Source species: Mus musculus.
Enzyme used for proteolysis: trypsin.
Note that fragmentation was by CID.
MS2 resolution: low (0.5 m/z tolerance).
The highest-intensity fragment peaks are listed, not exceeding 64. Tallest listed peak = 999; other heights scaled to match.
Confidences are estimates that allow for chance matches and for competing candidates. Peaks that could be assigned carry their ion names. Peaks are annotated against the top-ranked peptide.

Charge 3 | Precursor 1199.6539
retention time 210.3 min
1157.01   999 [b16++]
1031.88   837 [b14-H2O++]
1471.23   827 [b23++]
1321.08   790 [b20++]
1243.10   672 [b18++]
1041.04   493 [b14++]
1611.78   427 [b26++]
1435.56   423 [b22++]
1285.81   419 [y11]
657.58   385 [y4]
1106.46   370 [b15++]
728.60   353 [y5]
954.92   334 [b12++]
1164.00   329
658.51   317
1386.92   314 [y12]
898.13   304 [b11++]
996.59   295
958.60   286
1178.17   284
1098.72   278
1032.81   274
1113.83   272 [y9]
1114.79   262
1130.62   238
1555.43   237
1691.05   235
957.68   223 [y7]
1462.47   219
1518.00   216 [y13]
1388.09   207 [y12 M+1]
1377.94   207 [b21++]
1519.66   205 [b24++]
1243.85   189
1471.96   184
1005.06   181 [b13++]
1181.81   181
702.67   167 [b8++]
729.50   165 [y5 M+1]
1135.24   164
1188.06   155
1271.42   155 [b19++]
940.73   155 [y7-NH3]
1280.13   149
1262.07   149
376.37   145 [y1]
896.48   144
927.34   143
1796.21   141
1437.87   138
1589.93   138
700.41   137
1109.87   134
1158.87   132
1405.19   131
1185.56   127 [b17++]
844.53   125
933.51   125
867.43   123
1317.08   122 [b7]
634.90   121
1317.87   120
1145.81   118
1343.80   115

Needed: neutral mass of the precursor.
Neutral mass = 3 × (m/z − 1.00728) = 3595.940 Da.

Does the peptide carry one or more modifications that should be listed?
Yes, the peptide bears a TMT 6/10/11-plex tag on the N-terminus, a TMT 6/10/11-plex tag on K1 and a TMT 6/10/11-plex tag on K27.

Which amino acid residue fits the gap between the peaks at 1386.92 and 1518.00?
The gap comes to 131.08. The residue that fits is methionine (M), residue mass 131.04.

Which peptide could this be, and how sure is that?
[TMT6plex]-K[TMT6plex]IVEFLQSFDEITAMTGDGVNDAPALK[TMT6plex] - 99%

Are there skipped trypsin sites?
1 missed: after K1.

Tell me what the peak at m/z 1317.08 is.
The ion b7 gives the peak at m/z 1317.08; it corresponds to the first 7 residues (KIVEFLQ), charge 1+.

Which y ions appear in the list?
y1, y4, y5, y7, y9, y11, y12 and y13.